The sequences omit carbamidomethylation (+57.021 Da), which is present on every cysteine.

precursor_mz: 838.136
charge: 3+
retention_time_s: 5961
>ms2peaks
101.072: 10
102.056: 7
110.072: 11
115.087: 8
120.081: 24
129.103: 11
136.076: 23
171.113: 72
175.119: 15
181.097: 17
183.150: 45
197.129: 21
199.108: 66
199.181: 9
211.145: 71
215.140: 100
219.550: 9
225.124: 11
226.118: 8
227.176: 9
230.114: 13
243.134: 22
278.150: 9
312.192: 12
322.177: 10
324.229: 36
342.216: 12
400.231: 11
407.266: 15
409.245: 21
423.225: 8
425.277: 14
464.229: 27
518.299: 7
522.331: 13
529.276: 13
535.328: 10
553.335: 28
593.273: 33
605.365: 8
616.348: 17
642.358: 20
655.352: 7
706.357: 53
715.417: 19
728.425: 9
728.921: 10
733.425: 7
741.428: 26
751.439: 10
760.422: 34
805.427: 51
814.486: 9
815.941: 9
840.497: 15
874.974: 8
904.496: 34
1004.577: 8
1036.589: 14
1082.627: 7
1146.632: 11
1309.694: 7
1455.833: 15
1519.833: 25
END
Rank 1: ELPTPLITQPLYK[+114.0429]VVLEAM[+15.9949]AR, confident, 99%
Modifications: a diglycine remnant of ubiquitin on K13 and oxidation on M19 | Formula: C114H190N28O33S | Calculated monoisotopic mass: 2511.3771 Da | Intensity explained: 87% | Cleavages seen: 12 of 20 | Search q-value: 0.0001 | Organism: Homo sapiens | Order taken from the database: E1-L2, P3-T4, P5-I7, T8-Q9, P10-L11, A18-A20
What each peak is: {"101.07": "imm(Q)", "102.06": "a1+", "136.08": "imm(Y)", "171.11": "int(PT-CO)", "175.12": "y1+", "181.10": "int(PT-H2O)", "183.15": "int(LP-CO)", "199.11": "int(PT)", "199.18": "int(LI-CO)", "211.15": "int(LP)", "215.14": "a2+", "225.12": "b2-H2O+", "226.12": "int(QP)", "227.18": "int(LI)", "230.11": "int(TQ)", "243.13": "b2+", "312.19": "a3+", "322.18": "b3-H2O+", "324.23": "int(PLI)", "342.22": "int(K[+114.0429]V)", "400.23": "y4-CH4SO+", "409.25": "int(LPTP)", "423.23": "b4-H2O+", "425.28": "int(TPLI)", "464.23": "y4+", "522.33": "int(PTPLI)", "529.28": "y5-CH4SO+", "553.34": "int(PLITQ)", "593.27": "y5+", "616.35": "int(PLYK[+114.0429])", "642.36": "y6-CH4SO+", "655.35": "y10++", "706.36": "y6+", "715.42": "int(PLYK[+114.0429]V)", "728.43": "y12-CH4SO++", "728.92": "y12-CH4SO++ iso1", "741.43": "y7-CH4SO+", "760.42": "y12++", "805.43": "y7+", "814.49": "int(PLYK[+114.0429]VV)", "815.94": "y13-NH3++", "840.50": "y8-CH4SO+", "874.97": "y14++", "904.50": "y8+", "1036.59": "y17++", "1146.63": "y9+", "1309.69": "y10+", "1455.83": "y12-CH4SO+", "1519.83": "y12+"}

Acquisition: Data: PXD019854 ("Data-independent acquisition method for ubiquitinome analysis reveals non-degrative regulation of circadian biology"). Sample: Homo sapiens. Sample details: strain: U2OS; material: cells; treatment: MG132 (proteasome inhibitor); dose: 10 µM; time: 4 h; medium: DMEM with 10% fetal bovine serum; extract: diGly (K-ε-GG) antibody enrichment; fraction: pool P1. The proteins had been digested by trypsin. These are HCD spectra acquired on Q Exactive.